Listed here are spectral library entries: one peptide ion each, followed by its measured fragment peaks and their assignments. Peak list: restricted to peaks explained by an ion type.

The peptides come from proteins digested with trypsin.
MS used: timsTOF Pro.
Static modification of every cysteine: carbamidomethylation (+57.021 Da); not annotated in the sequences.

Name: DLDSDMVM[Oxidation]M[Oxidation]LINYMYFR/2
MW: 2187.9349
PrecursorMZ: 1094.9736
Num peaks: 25
322.182 7 y2
344.139 15 b3
485.248 38 y3
528.189 4 b5-H2O
546.204 12 b5
616.289 40 y4
659.232 3 b6-H2O
677.239 27 b6
707.326 4 y10^2
758.290 6 b7-H2O
776.310 34 b7
779.353 30 y5
893.395 56 y6
905.334 5 b8-H2O
923.341 7 b8
924.350 8 b8 iso1
980.921 4 y15^2
1006.466 14 y7
1037.466 3 y16^2
1070.380 19 b9
1119.562 11 y8
1155.476 6 a10
1183.467 16 b10
1296.549 26 b11
2188.935 100 prec
Posterior probability: 0.99

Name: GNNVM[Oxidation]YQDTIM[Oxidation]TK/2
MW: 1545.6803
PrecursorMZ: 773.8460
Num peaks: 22
286.110 9 b3
357.188 37 a4
368.150 6 b4-NH3
385.179 12 b4
395.192 29 y3
515.196 20 b5-NH3
573.244 9 y9-NH3^2
609.317 13 y5
660.356 9 y6-CH4SO
667.285 11 a6
695.271 10 b6
724.351 51 y6
823.337 27 b7
835.401 9 y7-NH3
852.409 46 y7
951.473 13 y8-CH4SO
1015.474 100 y8
1098.511 10 y9-CH4SO
1162.506 91 y9
1197.576 7 y10-CH4SO
1375.621 25 y11
1546.678 73 prec
Posterior probability: 0.99

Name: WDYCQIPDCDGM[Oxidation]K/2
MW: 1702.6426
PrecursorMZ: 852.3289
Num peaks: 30
289.094 3 internal CQ
302.112 5 b2
324.098 3 internal YC
351.166 2 y3
402.178 1 internal CQI
452.159 7 internal YCQ
465.174 6 b3
466.193 3 y4
488.145 2 internal PDCD
562.226 3 y5-CH4SO
565.241 5 internal YCQI
567.183 3 internal DYCQ
625.211 12 b4
677.252 1 y6-CH4SO
693.263 1 y11-NH3^2
736.236 6 b5-NH3
753.264 15 b5
774.307 21 y7-CH4SO
820.291 4 y7-H2O
820.320 4 prec-CH4SO^2
838.303 100 y7
843.316 9 prec-H2O^2
849.326 6 b6-NH3
866.347 21 b6
951.387 17 y8
1079.442 6 y9
1239.472 2 y10
1402.548 5 y11
1403.545 5 y11 iso1
1703.640 27 prec
Posterior probability: 0.99

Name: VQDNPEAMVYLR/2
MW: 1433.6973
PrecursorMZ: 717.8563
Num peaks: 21
228.131 6 b2
343.161 5 b3
440.174 3 b4-NH3
451.265 14 y3
457.197 8 b4
489.755 14 y8^2
550.333 16 y4
595.776 3 y10-NH3^2
666.271 9 b6-NH3
668.315 2 y11^2
681.371 32 y5
737.308 4 b7-NH3
752.410 30 y6
863.436 3 y7-H2O
868.353 3 b8-NH3
881.452 17 y7
961.480 3 y8-NH3
978.504 100 y8
1075.517 3 y9-NH3
1092.547 8 y9
1207.572 66 y10
Posterior probability: 0.99